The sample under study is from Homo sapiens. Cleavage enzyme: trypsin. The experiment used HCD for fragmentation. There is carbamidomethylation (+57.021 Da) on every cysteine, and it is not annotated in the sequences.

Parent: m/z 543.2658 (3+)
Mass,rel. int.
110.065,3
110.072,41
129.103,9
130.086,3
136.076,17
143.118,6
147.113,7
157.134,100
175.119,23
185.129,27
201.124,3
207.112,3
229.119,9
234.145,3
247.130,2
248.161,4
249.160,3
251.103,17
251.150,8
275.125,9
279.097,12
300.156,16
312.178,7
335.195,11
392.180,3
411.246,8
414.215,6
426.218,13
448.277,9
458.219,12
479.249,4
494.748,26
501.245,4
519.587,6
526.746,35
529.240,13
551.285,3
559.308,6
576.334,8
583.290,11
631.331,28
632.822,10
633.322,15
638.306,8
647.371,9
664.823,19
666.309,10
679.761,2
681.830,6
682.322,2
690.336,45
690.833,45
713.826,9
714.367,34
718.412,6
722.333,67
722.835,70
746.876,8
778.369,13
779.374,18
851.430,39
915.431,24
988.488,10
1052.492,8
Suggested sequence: ALDYIHHM[+15.9949]GYVHR (very strong)
Modified residues: oxidation on M8 | Mass error: +1.9 ppm | Backbone bonds with an ion: 11 of 12 | Source protein: STE20-related kinase adapter protein alpha (STRADA, Q7RTN6) | Position in protein: 182-194 | Observed mass: 1626.776 Da | Residues the ladder does not order: G9-Y10
Ion assignments:
175.119,y1
312.178,y2
411.246,y3
631.331,y5
778.369,y6
915.431,y7
458.219,y7²⁺
1052.492,y8
526.746,y8²⁺
583.290,y9²⁺
664.823,y10²⁺
722.333,y11²⁺
519.587,y12³⁺
185.129,b2
300.156,b3
714.367,y6-CH4SO
851.430,y7-CH4SO
426.218,y7-CH4SO²⁺
988.488,y8-CH4SO
494.748,y8-CH4SO²⁺
551.285,y9-CH4SO²⁺
632.822,y10-CH4SO²⁺
690.336,y11-CH4SO²⁺
713.826,y11-NH3²⁺
157.134,a2
201.124,int LD-CO
229.119,int LD
247.130,int HH-CO
251.103,int DY-CO
251.150,int IH
275.125,int HH
279.097,int DY
392.180,int LDY
414.215,int YIH
529.240,int DYIH
110.072,imm H
136.076,imm Y
633.322,y10-CH4SO²⁺ M+1
690.833,y11-CH4SO²⁺ M+1
722.835,y11²⁺ M+1